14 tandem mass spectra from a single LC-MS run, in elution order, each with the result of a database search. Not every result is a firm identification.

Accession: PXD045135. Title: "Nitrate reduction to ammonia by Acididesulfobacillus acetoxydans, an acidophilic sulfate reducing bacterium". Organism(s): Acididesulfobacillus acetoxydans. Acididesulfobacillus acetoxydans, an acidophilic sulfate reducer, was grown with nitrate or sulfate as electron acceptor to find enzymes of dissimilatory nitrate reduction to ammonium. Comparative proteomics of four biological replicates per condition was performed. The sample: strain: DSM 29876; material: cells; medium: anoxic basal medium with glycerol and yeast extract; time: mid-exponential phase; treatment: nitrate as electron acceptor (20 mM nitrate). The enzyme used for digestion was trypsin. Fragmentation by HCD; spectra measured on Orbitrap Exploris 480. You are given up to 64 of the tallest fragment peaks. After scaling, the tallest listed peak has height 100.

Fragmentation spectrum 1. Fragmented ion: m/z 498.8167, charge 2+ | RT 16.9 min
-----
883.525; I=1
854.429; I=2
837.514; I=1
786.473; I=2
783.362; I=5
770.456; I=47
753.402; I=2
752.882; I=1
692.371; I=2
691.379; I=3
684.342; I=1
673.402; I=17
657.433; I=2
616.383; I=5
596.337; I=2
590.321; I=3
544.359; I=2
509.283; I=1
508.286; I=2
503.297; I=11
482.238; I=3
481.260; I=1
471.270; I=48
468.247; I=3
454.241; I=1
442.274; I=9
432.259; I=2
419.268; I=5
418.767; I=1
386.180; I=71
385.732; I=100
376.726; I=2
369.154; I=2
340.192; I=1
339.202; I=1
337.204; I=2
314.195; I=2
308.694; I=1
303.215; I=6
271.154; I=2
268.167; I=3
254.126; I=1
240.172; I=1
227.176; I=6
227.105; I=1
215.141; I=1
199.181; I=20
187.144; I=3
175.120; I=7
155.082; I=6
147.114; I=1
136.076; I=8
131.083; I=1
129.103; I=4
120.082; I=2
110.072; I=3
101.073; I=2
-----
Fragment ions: 175.120 (y1), 303.215 (y2), 544.359 (y5), 657.433 (y6), 786.473 (y7), 883.525 (y8), 442.274 (y8++), 340.192 (b3)
Proposed sequence: LPELLAGKR (0.90)
Elemental formula: C45H81N13O12
Organism: Acididesulfobacillus acetoxydans

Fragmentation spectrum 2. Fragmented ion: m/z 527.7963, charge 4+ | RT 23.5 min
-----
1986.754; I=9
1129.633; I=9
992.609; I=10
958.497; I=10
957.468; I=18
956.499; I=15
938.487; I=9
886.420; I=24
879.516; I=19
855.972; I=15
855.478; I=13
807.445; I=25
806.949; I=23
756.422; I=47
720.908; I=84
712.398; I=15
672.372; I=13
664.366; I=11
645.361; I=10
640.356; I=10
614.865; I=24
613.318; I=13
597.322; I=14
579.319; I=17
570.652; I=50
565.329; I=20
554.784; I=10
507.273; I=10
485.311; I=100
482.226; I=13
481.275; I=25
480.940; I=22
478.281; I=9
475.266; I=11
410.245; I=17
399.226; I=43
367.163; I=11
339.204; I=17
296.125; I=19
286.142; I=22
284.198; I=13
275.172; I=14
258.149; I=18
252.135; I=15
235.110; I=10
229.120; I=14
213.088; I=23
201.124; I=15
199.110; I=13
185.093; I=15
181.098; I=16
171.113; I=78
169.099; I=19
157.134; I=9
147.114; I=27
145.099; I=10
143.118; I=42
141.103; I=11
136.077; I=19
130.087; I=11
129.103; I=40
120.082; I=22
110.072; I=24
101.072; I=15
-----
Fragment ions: 147.114 (y1), 275.172 (y2), 485.311 (y4), 879.516 (y8), 565.329 (y10++), 614.865 (y11++), 410.245 (y11+++), 672.372 (y12++), 720.908 (y13++), 480.940 (y13+++), 756.422 (y14++), 806.949 (y15++), 855.478 (y16++), 570.652 (y16+++), 171.113 (b2), 284.198 (b3), 399.226 (b4), 597.322 (b6), 129.103 (y1-H2O), 130.087 (y1-NH3), 258.149 (y2-NH3), 712.398 (y13-NH3++), 579.319 (b6-H2O), 143.118 (a2), 141.103 (int(AP-CO)), 169.099 (int(AP)), 181.098 (int(PT-H2O)), 185.093 (int(DP-CO)), 199.110 (int(PT)), 201.124 (int(TV)), 213.088 (int(DP)), 229.120 (int(LD)), 286.142 (int(GLD)), 339.204 (int(PLQ)), 482.226 (int(PTAPD)), 101.072 (Imm-Q), 110.072 (Imm-H), 481.275 (y13+++ isotope), 807.445 (y15++ isotope), 855.972 (y16++ isotope)
Proposed sequence: LGLDPTAPDVHLGHTVPLQK (0.99)
Elemental formula: C95H154N26O28
Organism: Acididesulfobacillus acetoxydans

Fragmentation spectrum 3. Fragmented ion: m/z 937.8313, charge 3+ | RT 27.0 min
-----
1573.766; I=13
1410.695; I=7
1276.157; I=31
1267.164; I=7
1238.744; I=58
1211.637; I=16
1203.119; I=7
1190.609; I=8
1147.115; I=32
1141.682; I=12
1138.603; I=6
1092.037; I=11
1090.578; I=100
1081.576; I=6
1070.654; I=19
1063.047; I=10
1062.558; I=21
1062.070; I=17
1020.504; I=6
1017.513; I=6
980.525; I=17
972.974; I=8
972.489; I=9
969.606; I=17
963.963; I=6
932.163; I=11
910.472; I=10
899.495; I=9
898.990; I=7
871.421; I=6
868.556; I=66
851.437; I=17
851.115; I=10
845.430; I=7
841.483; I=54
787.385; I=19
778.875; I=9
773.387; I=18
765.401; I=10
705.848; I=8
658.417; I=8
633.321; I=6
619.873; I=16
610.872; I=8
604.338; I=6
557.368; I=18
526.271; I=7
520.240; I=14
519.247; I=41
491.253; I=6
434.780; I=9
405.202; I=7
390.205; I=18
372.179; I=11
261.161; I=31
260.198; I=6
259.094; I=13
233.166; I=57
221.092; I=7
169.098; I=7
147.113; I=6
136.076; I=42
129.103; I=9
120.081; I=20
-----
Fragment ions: 147.113 (y1), 260.198 (y2), 557.368 (y5), 658.417 (y6), 868.556 (y8), 434.780 (y8++), 969.606 (y9), 1070.654 (y10), 1141.682 (y11), 1238.744 (y12), 619.873 (y12++), 221.092 (b2), 910.472 (b8), 1410.695 (b12), 705.848 (b12++), 1573.766 (b13), 787.385 (b13++), 871.421 (b15++), 972.489 (b17++), 129.103 (y1-H2O), 610.872 (y12-H2O++), 778.875 (b13-NH3++), 963.963 (b17-NH3++), 932.163 (p-NH3+++), 136.076 (Imm-Y)
Proposed sequence: YGYGLDKIKEENYPATTPITPTVLK (0.90)
Elemental formula: C130H203N29O40
Organism: Acididesulfobacillus acetoxydans

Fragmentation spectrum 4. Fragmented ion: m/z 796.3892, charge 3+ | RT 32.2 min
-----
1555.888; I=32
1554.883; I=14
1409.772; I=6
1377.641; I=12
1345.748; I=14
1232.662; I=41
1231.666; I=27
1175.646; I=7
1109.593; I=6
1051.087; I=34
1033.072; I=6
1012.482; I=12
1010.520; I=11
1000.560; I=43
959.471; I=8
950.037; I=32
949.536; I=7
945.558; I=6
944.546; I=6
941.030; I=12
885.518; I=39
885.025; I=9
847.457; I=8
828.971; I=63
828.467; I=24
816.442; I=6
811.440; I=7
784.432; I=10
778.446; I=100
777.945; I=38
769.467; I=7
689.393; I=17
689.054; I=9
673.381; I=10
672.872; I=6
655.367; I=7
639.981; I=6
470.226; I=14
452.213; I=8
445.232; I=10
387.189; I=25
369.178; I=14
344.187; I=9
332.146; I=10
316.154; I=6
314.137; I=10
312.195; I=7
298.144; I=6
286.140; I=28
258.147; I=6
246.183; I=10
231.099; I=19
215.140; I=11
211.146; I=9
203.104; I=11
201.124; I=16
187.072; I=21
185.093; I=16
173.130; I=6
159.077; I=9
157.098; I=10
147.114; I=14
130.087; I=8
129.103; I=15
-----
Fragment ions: 1377.641 (y11), 959.471 (y17++), 157.098 (b2), 286.140 (b3), 470.226 (b5), 1010.520 (b11), 452.213 (b5-H2O), 129.103 (a2), 258.147 (a3)
Proposed sequence: VGEPSPATISAPWAMDVKDMER (0.60) or another sequence or form (0.40)
Likely interfering peptide: ADVTTEITPLIGTEKQAEELVK/3 at m/z 795.77, with 147.114 (y1), 187.072 (b2), 246.183 (y2), 387.189 (b4), 944.546 (y8), 1231.666 (y11), 1554.883 (y14)

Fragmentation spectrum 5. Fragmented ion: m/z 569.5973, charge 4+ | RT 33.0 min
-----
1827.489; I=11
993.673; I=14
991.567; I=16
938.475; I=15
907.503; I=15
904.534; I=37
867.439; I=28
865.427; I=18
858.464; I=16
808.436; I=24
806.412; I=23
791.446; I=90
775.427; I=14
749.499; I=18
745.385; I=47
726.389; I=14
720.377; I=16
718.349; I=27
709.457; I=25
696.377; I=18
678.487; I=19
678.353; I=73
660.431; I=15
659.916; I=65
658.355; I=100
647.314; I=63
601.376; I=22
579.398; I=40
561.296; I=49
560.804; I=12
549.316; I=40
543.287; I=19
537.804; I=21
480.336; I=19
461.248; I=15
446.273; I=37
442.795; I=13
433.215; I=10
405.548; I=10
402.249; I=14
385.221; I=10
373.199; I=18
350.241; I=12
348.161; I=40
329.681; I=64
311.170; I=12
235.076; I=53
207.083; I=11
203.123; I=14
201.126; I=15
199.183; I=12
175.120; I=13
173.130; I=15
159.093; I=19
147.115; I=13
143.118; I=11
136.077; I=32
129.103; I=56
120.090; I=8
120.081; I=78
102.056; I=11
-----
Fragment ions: 175.120 (y1), 446.273 (y4), 561.296 (y5), 658.355 (y6), 329.681 (y6++), 745.385 (y7), 373.199 (y7++), 858.464 (y8), 480.336 (b4), 579.398 (b5), 749.499 (b7), 659.916 (b12++), 709.457 (b13++), 543.287 (y5-H2O)
Proposed sequence: RLPLVVALNKVDVLSPDTVAR (0.99)
Elemental formula: C102H179N29O29
Organism: Acididesulfobacillus acetoxydans

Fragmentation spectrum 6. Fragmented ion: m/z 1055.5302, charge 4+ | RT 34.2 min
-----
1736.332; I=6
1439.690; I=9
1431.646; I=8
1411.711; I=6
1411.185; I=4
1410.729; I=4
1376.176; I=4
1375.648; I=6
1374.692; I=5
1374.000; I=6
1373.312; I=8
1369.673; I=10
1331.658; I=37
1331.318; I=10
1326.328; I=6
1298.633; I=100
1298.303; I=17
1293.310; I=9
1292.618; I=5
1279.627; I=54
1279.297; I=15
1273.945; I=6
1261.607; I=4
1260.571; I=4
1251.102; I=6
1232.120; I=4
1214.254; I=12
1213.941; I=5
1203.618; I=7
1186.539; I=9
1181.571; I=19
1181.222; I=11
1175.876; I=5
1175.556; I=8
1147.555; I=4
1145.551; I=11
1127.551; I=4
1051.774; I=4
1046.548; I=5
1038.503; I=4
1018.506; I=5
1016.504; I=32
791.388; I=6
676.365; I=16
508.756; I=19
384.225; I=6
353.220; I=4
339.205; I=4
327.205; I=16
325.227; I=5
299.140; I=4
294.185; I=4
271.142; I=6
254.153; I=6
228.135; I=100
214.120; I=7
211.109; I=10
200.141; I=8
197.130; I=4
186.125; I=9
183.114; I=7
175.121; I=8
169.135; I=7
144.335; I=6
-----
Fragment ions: 175.121 (y1), 676.365 (y6), 791.388 (y7), 1016.504 (y9), 508.756 (y9++), 1145.551 (y10), 1260.571 (y11), 1431.646 (y13), 1186.539 (y21++), 1279.297 (y34+++), 1298.303 (y35+++), 1331.318 (y36+++), 228.135 (b2), 327.205 (b3), 384.225 (b4), 211.109 (b2-NH3), 200.141 (a2), 254.153 (int(VGP)), 271.142 (int(NVG)), 353.220 (int(VGPV)), 1279.627 (y34+++ isotope), 1331.658 (y36+++ isotope)
Proposed sequence: INVGPVVAEVEEVRVEKPNVMQGWQGNDEPQDSETAIR (0.90)
Elemental formula: C180H288N52O63S
Organism: Acididesulfobacillus acetoxydans

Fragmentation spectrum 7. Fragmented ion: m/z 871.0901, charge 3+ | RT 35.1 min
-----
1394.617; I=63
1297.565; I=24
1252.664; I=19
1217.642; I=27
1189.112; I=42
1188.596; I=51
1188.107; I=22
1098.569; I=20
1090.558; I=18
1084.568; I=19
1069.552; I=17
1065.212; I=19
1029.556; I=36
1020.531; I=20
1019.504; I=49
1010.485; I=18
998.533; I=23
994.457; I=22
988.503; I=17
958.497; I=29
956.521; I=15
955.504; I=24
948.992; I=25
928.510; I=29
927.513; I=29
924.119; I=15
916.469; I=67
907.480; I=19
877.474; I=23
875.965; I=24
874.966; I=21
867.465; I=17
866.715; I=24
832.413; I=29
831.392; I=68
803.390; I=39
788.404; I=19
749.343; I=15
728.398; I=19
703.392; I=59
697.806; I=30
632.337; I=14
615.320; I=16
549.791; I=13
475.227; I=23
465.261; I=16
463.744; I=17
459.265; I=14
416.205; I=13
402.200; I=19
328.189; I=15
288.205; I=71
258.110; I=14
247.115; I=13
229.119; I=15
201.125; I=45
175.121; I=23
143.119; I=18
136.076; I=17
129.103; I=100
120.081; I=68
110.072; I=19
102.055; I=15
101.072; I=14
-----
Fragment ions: 175.121 (y1), 831.392 (y7), 994.457 (y8), 1297.565 (y11), 1394.617 (y12), 803.390 (b6), 402.200 (b6++), 916.469 (b7), 1029.556 (b8), 1217.642 (b10), 549.791 (b9-H2O++), 102.055 (Imm-E), 120.081 (Imm-F), 136.076 (Imm-Y)
Proposed sequence: RPESFWLISTPSTDYPSLDEDR (0.90)
Elemental formula: C116H171N29O40
Organism: Acididesulfobacillus acetoxydans

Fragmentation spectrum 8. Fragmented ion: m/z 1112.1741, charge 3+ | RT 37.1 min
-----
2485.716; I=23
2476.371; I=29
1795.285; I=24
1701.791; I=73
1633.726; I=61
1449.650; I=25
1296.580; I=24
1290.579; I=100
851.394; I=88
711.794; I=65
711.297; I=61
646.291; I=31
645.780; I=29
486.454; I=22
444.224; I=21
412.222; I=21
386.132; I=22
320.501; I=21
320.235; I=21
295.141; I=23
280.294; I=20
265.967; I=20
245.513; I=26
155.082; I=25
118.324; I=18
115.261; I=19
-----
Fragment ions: 1290.579 (y11), 645.780 (y11++), 1701.791 (y16), 851.394 (y16++), 711.297 (b12++), 1633.726 (b14), 155.082 (int(PG)), 412.222 (int(PGVSA)), 711.794 (b12++ isotope)
Proposed sequence: AGESAYHQEFWDLVPGVSAPGSEEEMDQIR (0.60) or another sequence or form (0.40)

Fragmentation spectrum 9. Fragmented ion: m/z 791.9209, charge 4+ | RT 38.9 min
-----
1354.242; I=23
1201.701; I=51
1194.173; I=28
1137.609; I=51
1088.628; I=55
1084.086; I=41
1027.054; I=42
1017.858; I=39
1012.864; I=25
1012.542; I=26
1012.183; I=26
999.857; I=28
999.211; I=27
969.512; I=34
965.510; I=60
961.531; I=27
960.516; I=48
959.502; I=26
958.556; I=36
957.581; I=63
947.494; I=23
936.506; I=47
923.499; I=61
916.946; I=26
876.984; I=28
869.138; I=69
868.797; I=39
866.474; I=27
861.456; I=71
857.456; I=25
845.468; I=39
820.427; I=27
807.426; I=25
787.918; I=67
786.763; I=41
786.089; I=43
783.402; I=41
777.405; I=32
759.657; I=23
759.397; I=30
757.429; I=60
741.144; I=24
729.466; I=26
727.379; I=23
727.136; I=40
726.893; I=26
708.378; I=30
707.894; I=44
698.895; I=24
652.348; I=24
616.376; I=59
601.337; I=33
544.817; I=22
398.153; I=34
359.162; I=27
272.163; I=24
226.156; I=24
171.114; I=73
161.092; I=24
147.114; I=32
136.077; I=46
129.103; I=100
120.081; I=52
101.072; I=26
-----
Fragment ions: 147.114 (y1), 616.376 (y5), 729.466 (y6), 957.581 (y8), 1088.628 (y9), 544.817 (y9++), 1201.701 (y10), 866.474 (y15++), 1017.858 (y28+++), 171.114 (b2), 272.163 (b3), 129.103 (y1-H2O), 807.426 (y14-NH3++), 857.456 (y15-H2O++), 708.378 (b14-H2O++), 759.397 (b15-NH3++), 101.072 (Imm-Q), 120.081 (Imm-F)
Proposed sequence: IGTSTGDFLGDKQLTQETALMDLINKVQK (0.90)
Elemental formula: C137H230N36O47S
Organism: Acididesulfobacillus acetoxydans

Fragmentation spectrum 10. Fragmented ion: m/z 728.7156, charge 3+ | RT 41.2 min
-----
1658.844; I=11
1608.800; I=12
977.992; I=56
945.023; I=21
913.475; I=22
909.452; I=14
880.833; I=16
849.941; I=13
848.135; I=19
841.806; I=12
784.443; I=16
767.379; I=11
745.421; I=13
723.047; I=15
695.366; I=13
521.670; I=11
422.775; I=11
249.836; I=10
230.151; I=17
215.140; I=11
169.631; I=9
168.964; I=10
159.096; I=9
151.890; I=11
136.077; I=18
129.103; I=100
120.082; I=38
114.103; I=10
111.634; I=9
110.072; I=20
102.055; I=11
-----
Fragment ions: 784.443 (y13++), 913.475 (y15++), 977.992 (y16++), 230.151 (b2), 129.103 (y1-H2O), 723.047 (p-NH3+++), 102.055 (Imm-E), 120.082 (Imm-F)
Proposed sequence: TKEEEDEFVRKFLSGLEK (0.60) or another sequence or form (0.40)

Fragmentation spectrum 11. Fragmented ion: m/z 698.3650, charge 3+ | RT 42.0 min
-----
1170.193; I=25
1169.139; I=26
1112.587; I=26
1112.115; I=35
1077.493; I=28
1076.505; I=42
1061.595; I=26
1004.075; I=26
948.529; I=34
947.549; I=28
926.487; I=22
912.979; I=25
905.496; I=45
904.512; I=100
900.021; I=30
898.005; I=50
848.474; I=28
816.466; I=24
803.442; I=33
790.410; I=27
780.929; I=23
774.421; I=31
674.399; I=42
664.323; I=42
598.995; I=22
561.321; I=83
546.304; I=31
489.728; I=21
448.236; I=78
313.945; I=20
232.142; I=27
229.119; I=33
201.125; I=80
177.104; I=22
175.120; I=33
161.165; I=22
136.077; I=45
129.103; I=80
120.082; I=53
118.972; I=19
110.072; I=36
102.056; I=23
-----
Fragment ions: 175.120 (y1), 448.236 (y4), 561.321 (y5), 674.399 (y6), 803.442 (y7), 904.512 (y8), 664.323 (b6), 1076.505 (b10), 102.056 (Imm-E), 136.077 (Imm-Y)
Proposed sequence: YKADSVPDEAITELLMAAR (0.90)
Elemental formula: C91H149N23O31S
Organism: Acididesulfobacillus acetoxydans

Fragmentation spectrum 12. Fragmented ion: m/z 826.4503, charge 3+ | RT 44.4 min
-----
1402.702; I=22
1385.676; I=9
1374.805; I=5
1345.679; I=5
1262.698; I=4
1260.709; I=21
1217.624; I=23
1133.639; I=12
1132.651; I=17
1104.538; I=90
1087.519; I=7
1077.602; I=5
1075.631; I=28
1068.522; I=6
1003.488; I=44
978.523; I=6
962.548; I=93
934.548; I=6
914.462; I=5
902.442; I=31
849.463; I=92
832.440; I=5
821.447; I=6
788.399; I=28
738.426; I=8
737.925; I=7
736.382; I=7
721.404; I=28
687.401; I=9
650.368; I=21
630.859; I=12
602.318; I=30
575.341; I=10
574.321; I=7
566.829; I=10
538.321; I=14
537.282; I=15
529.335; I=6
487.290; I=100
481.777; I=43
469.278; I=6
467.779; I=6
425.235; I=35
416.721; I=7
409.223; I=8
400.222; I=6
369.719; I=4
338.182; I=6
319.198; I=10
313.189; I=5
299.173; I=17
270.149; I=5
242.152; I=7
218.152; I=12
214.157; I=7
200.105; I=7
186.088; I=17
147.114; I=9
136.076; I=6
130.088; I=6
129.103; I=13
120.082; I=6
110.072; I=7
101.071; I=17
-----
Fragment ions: 147.114 (y1), 218.152 (y2), 319.198 (y3), 487.290 (y5), 602.318 (y6), 788.399 (y7), 902.442 (y8), 1003.488 (y9), 1104.538 (y10), 1217.624 (y11), 1345.679 (y12), 1402.702 (y13), 338.182 (b3), 409.223 (b4), 537.282 (b5), 650.368 (b6), 721.404 (b7), 849.463 (b8), 425.235 (b8++), 962.548 (b9), 481.777 (b9++), 1075.631 (b10), 538.321 (b10++), 1132.651 (b11), 566.829 (b11++), 1260.709 (b12), 630.859 (b12++), 687.401 (b13++), 737.925 (b14++), 129.103 (y1-H2O), 130.088 (y1-NH3), 469.278 (y5-H2O), 1087.519 (y10-NH3), 1385.676 (y13-NH3), 832.440 (b8-NH3), 416.721 (b8-NH3++), 934.548 (a9), 186.088 (int(GQ)), 200.105 (int(AQ)), 214.157 (int(QL-CO)), 242.152 (int(QL)), 270.149 (int(PAT)), 299.173 (int(IGQ)), 313.189 (int(AQL)), 400.222 (int(GQIT)), 101.071 (Imm-Q), 110.072 (Imm-H), 738.426 (b14++ isotope)
Proposed sequence: LSHAQLAQIIGQITTNWDPATAK (0.99)
Elemental formula: C110H177N31O34
Organism: Acididesulfobacillus acetoxydans

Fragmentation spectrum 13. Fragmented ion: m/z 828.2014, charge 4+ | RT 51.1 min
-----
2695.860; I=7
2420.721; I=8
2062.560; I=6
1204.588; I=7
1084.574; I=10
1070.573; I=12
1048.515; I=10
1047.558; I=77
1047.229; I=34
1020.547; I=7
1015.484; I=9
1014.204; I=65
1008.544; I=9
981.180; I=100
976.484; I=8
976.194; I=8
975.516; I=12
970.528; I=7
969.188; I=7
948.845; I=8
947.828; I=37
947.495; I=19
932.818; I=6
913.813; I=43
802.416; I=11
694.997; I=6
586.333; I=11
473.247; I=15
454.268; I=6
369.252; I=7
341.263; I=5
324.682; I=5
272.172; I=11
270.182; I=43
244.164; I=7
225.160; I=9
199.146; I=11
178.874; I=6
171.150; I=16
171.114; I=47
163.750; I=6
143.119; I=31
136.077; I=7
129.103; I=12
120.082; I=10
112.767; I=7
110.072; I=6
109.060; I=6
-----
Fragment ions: 272.172 (y2), 473.247 (y4), 586.333 (y5), 802.416 (y7), 913.813 (y25+++), 947.495 (y26+++), 981.180 (y27+++), 1014.204 (y28+++), 1047.229 (y29+++), 171.114 (b2), 270.182 (b3), 369.252 (b4), 975.516 (b28+++), 143.119 (a2), 171.150 (int(VV-CO)), 199.146 (int(VV)), 947.828 (y26+++ isotope), 1047.558 (y29+++ isotope)
Proposed sequence: AVVVTTPEMSAVRDADRIIGLLEASELSNPR (0.90)
Elemental formula: C141H241N41O48S
Organism: Acididesulfobacillus acetoxydans

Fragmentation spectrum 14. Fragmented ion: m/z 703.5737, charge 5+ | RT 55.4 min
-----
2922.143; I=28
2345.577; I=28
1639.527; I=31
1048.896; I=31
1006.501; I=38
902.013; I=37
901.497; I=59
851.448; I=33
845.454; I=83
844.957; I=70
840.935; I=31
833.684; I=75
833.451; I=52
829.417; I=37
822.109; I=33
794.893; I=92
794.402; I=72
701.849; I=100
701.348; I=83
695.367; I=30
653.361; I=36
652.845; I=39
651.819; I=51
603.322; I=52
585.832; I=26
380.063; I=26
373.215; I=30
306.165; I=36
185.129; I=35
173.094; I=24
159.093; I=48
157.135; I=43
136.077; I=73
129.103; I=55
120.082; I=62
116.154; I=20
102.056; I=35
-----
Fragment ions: 306.165 (y2), 603.322 (y10++), 652.845 (y11++), 844.957 (y15++), 901.497 (y16++), 185.129 (b2), 1006.501 (b18++), 157.135 (a2), 102.056 (Imm-E), 120.082 (Imm-F), 159.093 (Imm-W), 845.454 (y15++ isotope)
Proposed sequence: IAWEEAEHASKFAELLGEVVVADTKKNLEMR (0.60) or another sequence or form (0.40)